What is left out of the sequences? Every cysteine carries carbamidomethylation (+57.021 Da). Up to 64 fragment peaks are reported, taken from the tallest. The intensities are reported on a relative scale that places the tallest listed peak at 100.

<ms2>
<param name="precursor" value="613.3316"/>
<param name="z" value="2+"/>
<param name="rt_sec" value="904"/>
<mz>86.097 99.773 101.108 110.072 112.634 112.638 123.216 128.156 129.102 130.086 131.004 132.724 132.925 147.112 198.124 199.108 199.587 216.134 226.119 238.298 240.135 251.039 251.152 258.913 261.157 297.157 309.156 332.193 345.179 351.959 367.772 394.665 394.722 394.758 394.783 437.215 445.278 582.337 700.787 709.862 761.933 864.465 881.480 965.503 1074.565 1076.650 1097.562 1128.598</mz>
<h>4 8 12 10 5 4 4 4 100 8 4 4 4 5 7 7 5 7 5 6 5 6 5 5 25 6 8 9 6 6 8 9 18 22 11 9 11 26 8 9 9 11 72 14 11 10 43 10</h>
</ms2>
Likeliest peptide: KSEPTTHLANK [0.99]
Molecular formula: C52H88N16O18 | Source protein: Erythrocyte membrane protein, putative (A0A5K4F7L8) | Residues: 661-671 | Organism: Schistosoma mansoni | Precursor neutral mass: 1224.649 Da | Order not shown by the fragments: P4-T6
Peak identities: 86.10 imm. L/I; 101.11 a1; 110.07 imm. H; 129.10 y1-H2O; 130.09 y1-NH3; 147.11 y1; 198.12 b2-H2O; 199.11 b2-NH3; 216.13 b2; 251.15 int(HL); 261.16 y2; 332.19 y3; 345.18 b3; 437.22 int(PTTH); 445.28 y4; 582.34 y5; 864.47 y8-NH3; 881.48 y8; 965.50 b9; 1097.56 y10

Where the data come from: Sample: Schistosoma mansoni. Conditions of this sample: material: esophageal fragment; time: adult, 45 days after mouse infection. Protease: trypsin.